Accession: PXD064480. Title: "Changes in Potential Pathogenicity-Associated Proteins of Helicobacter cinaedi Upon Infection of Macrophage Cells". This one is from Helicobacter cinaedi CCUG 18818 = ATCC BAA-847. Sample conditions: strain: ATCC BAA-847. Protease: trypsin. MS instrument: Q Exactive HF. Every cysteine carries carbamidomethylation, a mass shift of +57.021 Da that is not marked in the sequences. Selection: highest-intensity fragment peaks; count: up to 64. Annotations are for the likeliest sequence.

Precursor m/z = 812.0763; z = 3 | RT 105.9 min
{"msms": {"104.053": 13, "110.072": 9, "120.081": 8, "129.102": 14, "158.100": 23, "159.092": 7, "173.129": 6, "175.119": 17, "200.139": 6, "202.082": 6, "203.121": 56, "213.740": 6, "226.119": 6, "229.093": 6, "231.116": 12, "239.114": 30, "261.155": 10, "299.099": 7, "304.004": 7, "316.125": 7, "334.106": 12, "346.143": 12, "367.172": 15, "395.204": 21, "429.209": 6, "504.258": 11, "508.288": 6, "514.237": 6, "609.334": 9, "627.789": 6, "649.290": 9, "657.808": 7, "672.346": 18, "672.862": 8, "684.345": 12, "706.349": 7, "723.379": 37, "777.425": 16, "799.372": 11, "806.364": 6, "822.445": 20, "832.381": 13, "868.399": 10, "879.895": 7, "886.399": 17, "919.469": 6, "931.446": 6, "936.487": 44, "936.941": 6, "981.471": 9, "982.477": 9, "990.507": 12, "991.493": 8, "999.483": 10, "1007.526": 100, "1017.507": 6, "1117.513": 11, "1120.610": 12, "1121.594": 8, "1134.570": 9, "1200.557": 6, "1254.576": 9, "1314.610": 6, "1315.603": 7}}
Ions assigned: y1 175.119 | y3 395.204 | y4 508.288 | y5 609.334 | y6 723.379 | y7 822.445 | y8 936.487 | y9 1007.526 | y10 1120.610 | b2 239.114 | b3 367.172 | b4 514.237 | b6 684.345 | b7 799.372 | b8 886.399 | b9 999.483 | b11 1200.557 | b12 1314.610 | b12^2+ 657.808 | y6-NH3 706.349 | y8-NH3 919.469 | y9-NH3 990.507 | b8-H2O 868.399 | b9-H2O 981.471 | b12-NH3^2+ 649.290 | int(SN) 202.082 | int(NN) 229.093 | int(SNN) 316.125 | int(ISNN) 429.209 | immonium H 110.072 | immonium F 120.081 | b9-H2O isotope 982.477 | b12 isotope 1315.603
Suggested sequence: THQFGLDSISNNIANVNTIGYR
Certainty: 99%
PTMs: none | Calculated mass: 2433.2037 Da | Error: +1.4 ppm | Bonds covered: 17 of 21 | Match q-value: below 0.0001 | Order taken from the database: T1-H2, G5-L6, S10-N11, G20-Y21